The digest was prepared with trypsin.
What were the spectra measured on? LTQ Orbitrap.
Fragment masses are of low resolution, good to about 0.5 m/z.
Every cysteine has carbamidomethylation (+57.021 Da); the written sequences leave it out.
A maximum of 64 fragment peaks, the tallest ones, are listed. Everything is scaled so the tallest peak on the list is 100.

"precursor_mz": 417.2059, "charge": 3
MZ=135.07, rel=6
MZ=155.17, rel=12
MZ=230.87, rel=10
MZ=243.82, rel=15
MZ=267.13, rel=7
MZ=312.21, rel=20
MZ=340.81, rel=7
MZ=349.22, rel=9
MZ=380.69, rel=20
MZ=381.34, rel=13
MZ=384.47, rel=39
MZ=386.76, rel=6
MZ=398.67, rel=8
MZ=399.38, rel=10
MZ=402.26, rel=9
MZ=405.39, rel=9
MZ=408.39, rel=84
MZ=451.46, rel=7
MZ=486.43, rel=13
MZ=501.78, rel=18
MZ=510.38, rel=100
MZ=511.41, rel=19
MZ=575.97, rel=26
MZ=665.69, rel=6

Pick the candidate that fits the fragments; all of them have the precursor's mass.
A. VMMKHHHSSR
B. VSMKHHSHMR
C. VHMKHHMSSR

VMMKHHHSSR, labeled A. Ion matches (b and y): 9 for A, 2 for B and 3 for C.

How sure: confident, 99%
Fragment ions: 243.82 (y4++), 312.21 (y5++), 340.81 (y8+++), 349.22 (y3), 380.69 (y6++), 384.47 (y9+++), 451.46 (b7++), 486.43 (y4 or b8-NH3++), 510.38 (y8++), 575.97 (y9++)